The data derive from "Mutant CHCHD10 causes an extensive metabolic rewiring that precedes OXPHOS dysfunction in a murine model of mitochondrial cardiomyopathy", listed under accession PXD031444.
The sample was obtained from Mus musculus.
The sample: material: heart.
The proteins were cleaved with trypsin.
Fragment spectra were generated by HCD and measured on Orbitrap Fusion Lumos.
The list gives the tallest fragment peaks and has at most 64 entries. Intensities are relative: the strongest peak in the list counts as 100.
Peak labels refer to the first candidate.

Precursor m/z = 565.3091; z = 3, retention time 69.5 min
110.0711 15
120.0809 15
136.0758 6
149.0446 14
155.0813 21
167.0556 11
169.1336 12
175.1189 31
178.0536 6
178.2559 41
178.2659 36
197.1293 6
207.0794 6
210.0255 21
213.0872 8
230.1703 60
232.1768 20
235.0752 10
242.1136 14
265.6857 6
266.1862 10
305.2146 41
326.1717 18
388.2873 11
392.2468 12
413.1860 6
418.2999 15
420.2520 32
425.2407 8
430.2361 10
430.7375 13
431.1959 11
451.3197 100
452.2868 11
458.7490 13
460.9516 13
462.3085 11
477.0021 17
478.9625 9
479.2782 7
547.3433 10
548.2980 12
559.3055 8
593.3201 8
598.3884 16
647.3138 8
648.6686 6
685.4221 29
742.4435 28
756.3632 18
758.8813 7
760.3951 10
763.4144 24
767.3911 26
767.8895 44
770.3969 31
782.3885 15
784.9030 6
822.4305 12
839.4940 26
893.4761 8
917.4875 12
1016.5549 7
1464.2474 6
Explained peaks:
y1	451.3197
y2	598.3884
y3	685.4221
y4	742.4435
y5	839.4940
y5 2+	420.2520
b2	235.0752
b4	431.1959
b7	756.3632
b4-H2O	413.1860
a2	207.0794
prec-H2O 3+	559.3055
int. PGS	242.1136
int. PDL	326.1717
int. VPDL	425.2407
Imm-F	120.0809
whole tag	305.2146
Top hit: M[Oxidation]SPVPDLVPGSFK[TMTpro]
Assignment confidence: very high, 98%
Next best: nothing close
PTMs: oxidation on M1 and a TMTpro tag on K13
Molecular formula: C71[13C]7H125N15[15N]2O22S
Share of listed intensity explained: 35%
Bonds covered: 8 of 12